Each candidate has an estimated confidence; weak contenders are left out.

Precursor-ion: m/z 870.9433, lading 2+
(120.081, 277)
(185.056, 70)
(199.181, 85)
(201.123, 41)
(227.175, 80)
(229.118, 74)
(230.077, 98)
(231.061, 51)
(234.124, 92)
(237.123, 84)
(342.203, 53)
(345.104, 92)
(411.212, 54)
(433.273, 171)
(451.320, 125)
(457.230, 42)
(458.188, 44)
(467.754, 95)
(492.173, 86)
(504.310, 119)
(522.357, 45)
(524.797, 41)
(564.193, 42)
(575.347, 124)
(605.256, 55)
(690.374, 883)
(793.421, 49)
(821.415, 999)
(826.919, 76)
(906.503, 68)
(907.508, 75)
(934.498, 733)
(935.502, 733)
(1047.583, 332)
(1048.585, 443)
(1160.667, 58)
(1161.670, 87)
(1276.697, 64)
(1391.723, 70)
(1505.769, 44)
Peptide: [TMTpro]-QAADMILLDDNFA (99%)
Modified residues: a TMTpro tag on the N-terminus; Chemical formula: C70[13C]7H122N16[15N]2O25S; Explained intensity: 80%; Backbone bonds with an ion: 9 of 12; Precursor neutral mass: 1739.872 Da; Residues the ladder does not order: D9-N11, F12-A13
Labelled peaks:
237.123 y2
433.273 b1
504.310 b2
575.347 b3
690.374 b4
821.415 b5
934.498 b6
1047.583 b7
1160.667 b8
564.193 y5-NH3
793.421 a5
906.503 a6
199.181 internal IL-CO
201.123 internal LD-CO
227.175 internal IL
229.118 internal LD
230.077 internal DN
231.061 internal DD
342.203 internal LLD
345.104 internal DDN
457.230 internal LLDD
458.188 internal LDDN
492.173 internal DDNF
120.081 Imm-F
907.508 a6 iso1
935.502 b6 iso1

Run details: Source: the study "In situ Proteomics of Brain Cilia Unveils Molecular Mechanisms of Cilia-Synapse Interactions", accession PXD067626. Sample species: Mus musculus. Conditions of this sample: extract: streptavidin-enriched biotinylated proteins; fraction: fraction 4. The sample was digested using trypsin. For these spectra the fragmentation method was HCD.